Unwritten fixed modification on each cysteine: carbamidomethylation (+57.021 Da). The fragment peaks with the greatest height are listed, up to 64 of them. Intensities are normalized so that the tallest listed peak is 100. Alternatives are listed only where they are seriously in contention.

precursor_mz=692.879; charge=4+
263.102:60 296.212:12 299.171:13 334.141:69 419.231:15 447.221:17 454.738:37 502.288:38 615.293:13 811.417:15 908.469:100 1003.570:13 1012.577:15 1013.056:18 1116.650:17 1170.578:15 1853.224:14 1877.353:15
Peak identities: 811.42 is y9+, 908.47 is y10+, 454.74 is y10++, 263.10 is b2+, 334.14 is b3+, 447.22 is b4+, 419.23 is a4+, 299.17 is internal IGQ
Candidates:
1) FDAIGQIPPATRPVAAAALPAAAAHASGR	uncertain
Observed mass: 2767.487 Da

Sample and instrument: The biological material was derived from Chlamydomonas reinhardtii. Methanol/ammonium acetate precipitation, DTT reduction, iodoacetamide alkylation, trypsin digestion; nanoLC (C18, 160 min gradient) on Q Exactive Plus, positive mode DDA, HCD top10. Digestion protease: trypsin.